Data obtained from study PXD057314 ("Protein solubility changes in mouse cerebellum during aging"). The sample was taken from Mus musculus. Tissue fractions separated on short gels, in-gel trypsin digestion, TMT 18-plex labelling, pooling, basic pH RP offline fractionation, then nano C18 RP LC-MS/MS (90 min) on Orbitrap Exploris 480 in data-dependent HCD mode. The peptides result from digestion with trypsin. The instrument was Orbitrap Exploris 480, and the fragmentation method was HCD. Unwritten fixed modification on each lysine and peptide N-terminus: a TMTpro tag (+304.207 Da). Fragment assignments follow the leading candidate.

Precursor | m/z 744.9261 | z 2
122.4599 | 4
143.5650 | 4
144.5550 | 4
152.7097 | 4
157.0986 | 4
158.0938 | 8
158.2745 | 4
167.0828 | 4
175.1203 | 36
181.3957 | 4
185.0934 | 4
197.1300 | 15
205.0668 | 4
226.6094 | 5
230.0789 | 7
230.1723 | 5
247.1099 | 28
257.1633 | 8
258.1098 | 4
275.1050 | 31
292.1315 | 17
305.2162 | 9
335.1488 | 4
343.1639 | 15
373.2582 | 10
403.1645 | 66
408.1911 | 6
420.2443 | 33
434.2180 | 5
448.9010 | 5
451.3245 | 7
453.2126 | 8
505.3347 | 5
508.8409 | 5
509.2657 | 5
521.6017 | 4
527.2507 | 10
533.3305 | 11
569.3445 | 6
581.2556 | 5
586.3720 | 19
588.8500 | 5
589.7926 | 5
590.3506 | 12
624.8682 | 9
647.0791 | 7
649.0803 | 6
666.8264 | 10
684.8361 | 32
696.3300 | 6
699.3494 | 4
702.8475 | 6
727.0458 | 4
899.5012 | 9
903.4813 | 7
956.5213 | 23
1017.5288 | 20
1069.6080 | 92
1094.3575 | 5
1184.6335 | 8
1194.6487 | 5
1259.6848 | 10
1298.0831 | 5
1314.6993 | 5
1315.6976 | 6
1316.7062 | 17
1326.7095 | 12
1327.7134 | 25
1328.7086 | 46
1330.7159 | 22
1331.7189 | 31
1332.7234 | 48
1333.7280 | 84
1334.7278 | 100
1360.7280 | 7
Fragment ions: 175.1203 = y1, 373.2582 = y3, 586.3720 = y5, 899.5012 = y8, 956.5213 = y9, 1069.6080 = y10, 420.2443 = b1, 533.3305 = b2, 590.3506 = b3, 903.4813 = b6, 1017.5288 = b7, 158.0938 = y1-NH3, 257.1633 = y2-NH3, 569.3445 = y5-NH3, 505.3347 = a2, 343.1639 = int. ENV, 527.2507 = int. PSENV, 305.2162 = intact tag
Proposed sequence: DIGPSENVVVR (99%)
Modifications: only the fixed ones; Cleavages seen: 7 of 10; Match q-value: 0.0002; Residues the ladder does not order: P4-E6